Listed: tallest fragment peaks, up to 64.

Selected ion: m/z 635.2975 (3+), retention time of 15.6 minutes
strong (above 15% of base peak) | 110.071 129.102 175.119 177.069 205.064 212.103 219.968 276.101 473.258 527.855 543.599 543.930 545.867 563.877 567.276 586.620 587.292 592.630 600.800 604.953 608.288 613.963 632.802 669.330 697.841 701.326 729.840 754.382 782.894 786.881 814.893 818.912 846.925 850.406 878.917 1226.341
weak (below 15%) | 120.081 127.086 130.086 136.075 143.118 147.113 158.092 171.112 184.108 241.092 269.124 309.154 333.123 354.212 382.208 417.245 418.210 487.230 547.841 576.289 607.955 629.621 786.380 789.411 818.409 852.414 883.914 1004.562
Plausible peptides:
1. M(ox)GAGLGHGM(ox)DRVGSEIER	secure
Calculated monoisotopic mass: 1902.8676 Da
Mass error: +1.6 ppm
Explained intensity: 68%
Cleavages seen: 11 of 17
Organism: Homo sapiens
Matched peaks: {"immonium H": 110.071, "y1-NH3": 158.092, "y1": 175.119, "a2": 177.069, "b2": 205.064, "b3-CH4SO": 212.103, "b4-CH4SO": 269.124, "b3": 276.101, "b4": 333.123, "b5-CH4SO": 382.208, "y3": 417.245, "y8 2+": 473.258, "y15 3+": 543.599, "y15 3+ 13C": 543.930, "y16 3+": 567.276, "b7-CH4SO": 576.289, "y11-CH4SO 2+": 600.800, "precursor-CH4SO 3+": 613.963, "precursor-NH3 3+": 629.621, "y11 2+": 632.802, "y12-CH4SO 2+": 669.330, "y13-CH4SO 2+": 697.841, "y12 2+": 701.326, "y13 2+": 729.840, "y14-CH4SO 2+": 754.382, "y15-CH4SO 2+": 782.894, "y14 2+": 786.380, "y14 2+ 13C": 786.881, "y7": 789.411, "y15 2+": 814.893, "y16-CH4SO 2+": 818.409, "y16-CH4SO 2+ 13C": 818.912, "y17-CH4SO 2+": 846.925, "y16 2+": 850.406, "y17 2+": 878.917}

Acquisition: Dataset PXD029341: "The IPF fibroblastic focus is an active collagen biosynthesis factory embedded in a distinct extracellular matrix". Sample organism: Homo sapiens. Sample conditions: material: lung tissue, laser capture microdissected; clinical group: non-fibrotic control. Digested with trypsin. Instrument: Q Exactive HF, HCD.